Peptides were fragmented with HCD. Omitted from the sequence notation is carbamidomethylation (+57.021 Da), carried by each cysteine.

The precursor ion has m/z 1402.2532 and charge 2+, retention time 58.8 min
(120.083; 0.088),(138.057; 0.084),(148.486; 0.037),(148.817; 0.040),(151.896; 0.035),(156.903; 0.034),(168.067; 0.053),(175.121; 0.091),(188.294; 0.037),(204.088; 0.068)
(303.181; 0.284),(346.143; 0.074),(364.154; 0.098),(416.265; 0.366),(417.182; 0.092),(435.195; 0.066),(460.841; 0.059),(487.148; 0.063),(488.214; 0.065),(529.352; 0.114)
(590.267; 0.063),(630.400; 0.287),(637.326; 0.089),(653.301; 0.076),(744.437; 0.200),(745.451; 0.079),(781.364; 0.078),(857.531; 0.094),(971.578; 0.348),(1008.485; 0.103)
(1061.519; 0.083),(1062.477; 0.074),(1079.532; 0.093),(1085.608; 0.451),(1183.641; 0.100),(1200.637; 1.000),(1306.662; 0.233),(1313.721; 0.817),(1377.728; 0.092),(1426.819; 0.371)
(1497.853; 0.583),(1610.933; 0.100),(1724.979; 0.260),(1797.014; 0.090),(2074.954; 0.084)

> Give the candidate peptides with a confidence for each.
AFSFEAQGGLANIAILN[+0.9840]NNLNTLIQR - 90%

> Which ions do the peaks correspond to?
120.083 [immonium F]; 175.121 [y1+]; 303.181 [y2+]; 346.143 [internal SFE-H2O]; 364.154 [internal SFE]; 416.265 [y3+]; 435.195 [internal SFEA]; 529.352 [y4+]; 630.400 [y5+]; 653.301 [b6+]; 744.437 [y6+]; 781.364 [b7+]; 857.531 [y7+]; 971.578 [y8+]; 1008.485 [b10+]; 1061.519 [b11-H2O+]; 1079.532 [b11+]; 1085.608 [y9+]; 1183.641 [y10-NH3+]; 1200.637 [y10+]; 1306.662 [b13+]; 1313.721 [y11+]; 1426.819 [y12+]; 1497.853 [y13+]; 1610.933 [y14+]; 1724.979 [y15+]

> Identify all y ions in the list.
y1, y2, y3, y4, y5, y6, y7, y8, y9, y10, y11, y12, y13, y14 and y15.

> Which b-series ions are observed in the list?
b6, b7, b10, b11 and b13.

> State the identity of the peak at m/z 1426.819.
It is y12+ at m/z 1426.819: the last 12 residues (ILNNNLNTLIQR), charge 1+.